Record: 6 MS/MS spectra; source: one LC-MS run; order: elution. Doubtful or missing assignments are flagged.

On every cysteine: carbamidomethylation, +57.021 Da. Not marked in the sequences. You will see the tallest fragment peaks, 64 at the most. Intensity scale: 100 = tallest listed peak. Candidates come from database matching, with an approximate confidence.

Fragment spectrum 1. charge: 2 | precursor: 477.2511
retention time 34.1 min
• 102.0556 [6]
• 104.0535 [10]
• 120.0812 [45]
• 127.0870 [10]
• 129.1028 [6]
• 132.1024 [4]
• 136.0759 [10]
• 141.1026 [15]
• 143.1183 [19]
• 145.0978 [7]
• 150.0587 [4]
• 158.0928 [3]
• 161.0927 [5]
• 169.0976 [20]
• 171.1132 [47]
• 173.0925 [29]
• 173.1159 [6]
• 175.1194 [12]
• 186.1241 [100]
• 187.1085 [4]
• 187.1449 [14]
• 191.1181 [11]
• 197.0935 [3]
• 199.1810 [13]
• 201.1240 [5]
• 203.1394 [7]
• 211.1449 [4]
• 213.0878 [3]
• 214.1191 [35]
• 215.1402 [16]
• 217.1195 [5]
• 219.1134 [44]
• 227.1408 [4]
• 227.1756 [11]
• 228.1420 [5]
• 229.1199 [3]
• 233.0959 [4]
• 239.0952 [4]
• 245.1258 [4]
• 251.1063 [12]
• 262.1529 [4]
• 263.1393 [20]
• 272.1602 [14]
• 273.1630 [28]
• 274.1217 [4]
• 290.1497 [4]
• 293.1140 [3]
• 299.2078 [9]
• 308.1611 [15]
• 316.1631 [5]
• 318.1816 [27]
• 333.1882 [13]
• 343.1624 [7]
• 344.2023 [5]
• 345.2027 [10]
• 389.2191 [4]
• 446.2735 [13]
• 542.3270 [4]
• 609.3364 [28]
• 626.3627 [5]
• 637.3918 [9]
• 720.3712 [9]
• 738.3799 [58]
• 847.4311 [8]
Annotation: 102.0556 -> Imm-E, 136.0759 -> Imm-Y, 158.0928 -> y1-NH3, 175.1194 -> y1, 186.1241 -> a2, 197.0935 -> b2-NH3, 214.1191 -> b2, 245.1258 -> y2-NH3, 262.1529 -> y2, 272.1602 -> LAS internal, 316.1631 -> y3-NH3, 333.1882 -> y3, 343.1624 -> b3, 446.2735 -> y4, 609.3364 -> y5, 720.3712 -> y6-H2O, 738.3799 -> y6
Proposed peptide: NVEYLASR via the M+2 peak
Assignment confidence: 99%
Chemical formula: C41H66N12O14
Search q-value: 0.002

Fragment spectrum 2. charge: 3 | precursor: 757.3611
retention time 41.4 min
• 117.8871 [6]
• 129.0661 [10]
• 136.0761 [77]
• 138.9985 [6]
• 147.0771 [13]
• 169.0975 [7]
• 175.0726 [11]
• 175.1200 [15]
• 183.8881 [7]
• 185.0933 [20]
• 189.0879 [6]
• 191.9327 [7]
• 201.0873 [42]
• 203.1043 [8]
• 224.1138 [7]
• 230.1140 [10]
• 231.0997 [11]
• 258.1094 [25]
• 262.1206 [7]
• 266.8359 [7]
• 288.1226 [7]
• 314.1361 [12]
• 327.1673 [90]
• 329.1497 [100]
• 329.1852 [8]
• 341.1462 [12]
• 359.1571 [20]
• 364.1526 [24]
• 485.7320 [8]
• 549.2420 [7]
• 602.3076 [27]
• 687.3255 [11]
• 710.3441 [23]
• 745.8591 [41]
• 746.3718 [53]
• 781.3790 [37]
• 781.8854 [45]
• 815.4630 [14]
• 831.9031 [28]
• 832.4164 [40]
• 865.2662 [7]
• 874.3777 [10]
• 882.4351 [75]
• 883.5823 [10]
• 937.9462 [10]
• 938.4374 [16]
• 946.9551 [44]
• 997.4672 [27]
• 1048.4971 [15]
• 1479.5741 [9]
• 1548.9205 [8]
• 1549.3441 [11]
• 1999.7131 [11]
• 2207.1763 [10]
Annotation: 147.0771 -> a2, 175.0726 -> b2, 175.1200 -> y1, 258.1094 -> b3-H2O, 359.1571 -> b4-H2O, 602.3076 -> y12^2, 710.3441 -> y14^2, 745.8591 -> y15^2, 781.3790 -> y16^2, 781.8854 -> y16^2 13C, 831.9031 -> y17^2, 882.4351 -> y18^2, 937.9462 -> y19-H2O^2, 938.4374 -> y19-NH3^2, 946.9551 -> y19^2, 997.4672 -> y20^2
Proposed peptide: SSTTETTAATDAATSASEAPSRR via the M+1 peak
Assignment confidence: 90%
Chemical formula: C88H149N29O41
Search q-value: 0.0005

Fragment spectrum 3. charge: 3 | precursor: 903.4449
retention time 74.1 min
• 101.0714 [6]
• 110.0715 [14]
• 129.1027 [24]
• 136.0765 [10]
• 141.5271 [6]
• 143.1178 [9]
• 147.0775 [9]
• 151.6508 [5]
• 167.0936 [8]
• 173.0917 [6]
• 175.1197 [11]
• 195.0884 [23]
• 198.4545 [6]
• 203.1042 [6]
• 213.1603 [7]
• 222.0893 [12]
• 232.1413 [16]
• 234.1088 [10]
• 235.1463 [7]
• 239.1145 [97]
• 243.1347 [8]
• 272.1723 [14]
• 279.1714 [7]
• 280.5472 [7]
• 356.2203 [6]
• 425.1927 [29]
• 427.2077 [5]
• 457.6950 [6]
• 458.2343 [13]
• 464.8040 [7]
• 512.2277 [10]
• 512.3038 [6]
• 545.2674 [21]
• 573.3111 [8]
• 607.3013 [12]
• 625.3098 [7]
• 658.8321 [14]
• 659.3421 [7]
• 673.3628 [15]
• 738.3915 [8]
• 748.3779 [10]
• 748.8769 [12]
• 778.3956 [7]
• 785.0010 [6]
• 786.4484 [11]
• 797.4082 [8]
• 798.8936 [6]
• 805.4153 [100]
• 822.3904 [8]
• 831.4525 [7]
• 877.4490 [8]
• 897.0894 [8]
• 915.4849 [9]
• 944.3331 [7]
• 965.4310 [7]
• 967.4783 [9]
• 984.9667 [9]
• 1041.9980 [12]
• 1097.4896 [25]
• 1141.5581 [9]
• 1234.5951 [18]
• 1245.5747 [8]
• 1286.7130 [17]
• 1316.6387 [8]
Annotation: 110.0715 -> Imm-H, 175.1197 -> y1, 232.1413 -> y2, 239.1145 -> b2, 243.1347 -> EI internal, 425.1927 -> b3, 427.2077 -> b7^2, 458.2343 -> y4, 512.2277 -> b4, 545.2674 -> y5, 607.3013 -> b5-H2O, 625.3098 -> b5, 658.8321 -> y12^2, 673.3628 -> y6, 738.3915 -> b6, 748.3779 -> y14-NH3^2, 748.8769 -> y14-NH3^2 13C, 786.4484 -> y7, 805.4153 -> y15^2, 897.0894 -> precursor-NH3^3, 915.4849 -> y8, 984.9667 -> y18^2, 1097.4896 -> b9, 1141.5581 -> y21^2, 1234.5951 -> y22^2, 1316.6387 -> y12
Proposed peptide: THWSLLDEDPPVASNEEIKSPEGR via the M+2 peak
Assignment confidence: 99%
Chemical formula: C117H180N32O42
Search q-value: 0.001

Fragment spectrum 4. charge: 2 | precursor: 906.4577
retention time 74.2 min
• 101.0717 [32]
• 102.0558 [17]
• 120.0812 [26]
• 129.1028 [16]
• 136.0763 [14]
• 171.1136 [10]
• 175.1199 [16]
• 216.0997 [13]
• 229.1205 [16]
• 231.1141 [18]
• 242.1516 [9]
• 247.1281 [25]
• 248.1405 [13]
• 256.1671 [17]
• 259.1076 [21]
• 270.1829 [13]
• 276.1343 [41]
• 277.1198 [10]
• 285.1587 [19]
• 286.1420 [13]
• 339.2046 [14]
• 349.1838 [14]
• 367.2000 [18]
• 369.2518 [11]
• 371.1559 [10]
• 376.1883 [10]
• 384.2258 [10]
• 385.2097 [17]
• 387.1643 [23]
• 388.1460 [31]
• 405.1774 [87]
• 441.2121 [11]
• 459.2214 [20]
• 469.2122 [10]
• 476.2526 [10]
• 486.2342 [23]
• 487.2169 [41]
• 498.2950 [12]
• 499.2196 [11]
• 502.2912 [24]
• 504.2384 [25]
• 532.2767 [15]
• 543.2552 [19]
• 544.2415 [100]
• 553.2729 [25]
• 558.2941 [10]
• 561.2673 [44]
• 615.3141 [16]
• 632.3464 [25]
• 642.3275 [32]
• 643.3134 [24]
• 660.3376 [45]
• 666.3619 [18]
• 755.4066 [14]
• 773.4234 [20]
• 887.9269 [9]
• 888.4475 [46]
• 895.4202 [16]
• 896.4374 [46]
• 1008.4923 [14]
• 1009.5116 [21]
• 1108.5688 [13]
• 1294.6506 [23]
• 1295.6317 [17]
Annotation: 101.0717 -> a1, 102.0558 -> Imm-E, 120.0812 -> Imm-F, 175.1199 -> y1, 216.0997 -> b2, 349.1838 -> y3, 371.1559 -> b4-NH3, 499.2196 -> b5-NH3, 553.2729 -> y5, 666.3619 -> y6, 896.4374 -> precursor-H2O^2, 1009.5116 -> y9, 1108.5688 -> y10, 1294.6506 -> y12
Proposed peptide: QSTAQGEVLN(deam)DIGFSSR via the M+2 peak
Assignment confidence: 35%

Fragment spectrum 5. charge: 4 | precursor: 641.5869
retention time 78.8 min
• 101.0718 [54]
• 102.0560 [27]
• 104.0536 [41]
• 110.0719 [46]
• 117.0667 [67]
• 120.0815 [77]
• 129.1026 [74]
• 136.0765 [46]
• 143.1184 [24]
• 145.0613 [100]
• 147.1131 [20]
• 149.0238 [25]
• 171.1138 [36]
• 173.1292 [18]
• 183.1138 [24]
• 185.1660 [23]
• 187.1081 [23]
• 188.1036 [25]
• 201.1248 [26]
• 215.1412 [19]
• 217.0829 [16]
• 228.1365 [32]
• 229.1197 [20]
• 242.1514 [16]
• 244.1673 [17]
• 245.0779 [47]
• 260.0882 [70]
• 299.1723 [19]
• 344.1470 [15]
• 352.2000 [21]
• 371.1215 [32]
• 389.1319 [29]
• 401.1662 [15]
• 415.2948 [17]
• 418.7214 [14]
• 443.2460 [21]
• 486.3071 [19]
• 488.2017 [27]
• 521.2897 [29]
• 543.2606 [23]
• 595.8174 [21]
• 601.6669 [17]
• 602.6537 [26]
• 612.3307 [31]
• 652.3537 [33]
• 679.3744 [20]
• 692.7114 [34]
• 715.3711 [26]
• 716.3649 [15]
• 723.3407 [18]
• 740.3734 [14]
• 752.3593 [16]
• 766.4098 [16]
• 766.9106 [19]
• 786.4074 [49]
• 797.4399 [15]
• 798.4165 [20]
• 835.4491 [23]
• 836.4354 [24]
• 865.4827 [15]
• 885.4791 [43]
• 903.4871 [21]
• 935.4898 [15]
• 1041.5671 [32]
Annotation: 102.0560 -> Imm-E, 110.0719 -> Imm-H, 117.0667 -> a2, 129.1026 -> y1-H2O, 145.0613 -> b2, 147.1131 -> y1, 244.1673 -> y2, 260.0882 -> b3, 344.1470 -> DEV internal, 371.1215 -> b4-H2O, 389.1319 -> b4, 401.1662 -> GDEV internal, 443.2460 -> y8^2, 486.3071 -> y4, 488.2017 -> b5, 521.2897 -> y10^2, 602.6537 -> y17^3, 715.3711 -> y6, 786.4074 -> y7, 885.4791 -> y8, 903.4871 -> y17^2, 1041.5671 -> y10
Proposed peptide: SGDEVIGVHSLNDVVGVVANDKNPK via the M+1 peak
Assignment confidence: 98%
Chemical formula: C109H180N32O39
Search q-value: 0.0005

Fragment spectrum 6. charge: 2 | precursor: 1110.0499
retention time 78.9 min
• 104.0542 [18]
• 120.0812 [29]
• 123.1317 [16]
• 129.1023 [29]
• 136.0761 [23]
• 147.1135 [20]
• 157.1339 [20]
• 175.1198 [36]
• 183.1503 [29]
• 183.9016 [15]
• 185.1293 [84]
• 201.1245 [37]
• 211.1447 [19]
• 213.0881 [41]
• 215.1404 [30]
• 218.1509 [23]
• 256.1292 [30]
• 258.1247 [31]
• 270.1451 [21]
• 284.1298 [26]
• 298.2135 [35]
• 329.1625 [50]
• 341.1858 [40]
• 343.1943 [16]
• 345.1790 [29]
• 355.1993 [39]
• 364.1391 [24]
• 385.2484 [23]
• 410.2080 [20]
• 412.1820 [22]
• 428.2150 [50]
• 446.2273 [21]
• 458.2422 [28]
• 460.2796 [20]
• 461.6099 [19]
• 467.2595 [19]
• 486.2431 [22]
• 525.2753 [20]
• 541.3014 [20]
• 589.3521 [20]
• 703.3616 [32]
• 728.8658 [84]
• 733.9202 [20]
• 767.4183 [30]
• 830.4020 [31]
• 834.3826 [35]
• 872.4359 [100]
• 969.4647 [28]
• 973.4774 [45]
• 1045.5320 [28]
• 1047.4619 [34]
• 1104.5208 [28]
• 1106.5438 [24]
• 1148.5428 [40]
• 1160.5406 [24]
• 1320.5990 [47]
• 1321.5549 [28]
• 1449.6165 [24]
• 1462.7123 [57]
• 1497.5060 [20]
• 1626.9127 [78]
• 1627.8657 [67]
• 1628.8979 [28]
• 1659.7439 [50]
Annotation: 104.0542 -> Imm-M, 129.1023 -> y1-H2O, 147.1135 -> y1, 157.1339 -> a2, 185.1293 -> b2, 201.1245 -> y2-NH3, 218.1509 -> y2, 298.2135 -> b3, 385.2484 -> b4, 460.2796 -> y4, 541.3014 -> b6-H2O, 830.4020 -> y15^2, 872.4359 -> y8, 973.4774 -> y9, 1104.5208 -> y10, 1320.5990 -> y12, 1449.6165 -> y13
Proposed peptide: IAISSSPIESEMTPDEALEAK via the M+1 peak
Assignment confidence: 99%
Chemical formula: C94H156N22O37S
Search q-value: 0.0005

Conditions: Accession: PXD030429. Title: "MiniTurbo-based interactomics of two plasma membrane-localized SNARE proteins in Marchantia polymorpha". The biological source of the sample is Marchantia polymorpha. Protein digestion was performed with trypsin. For these measurements the instrument was Q Exactive and fragmentation was done by HCD.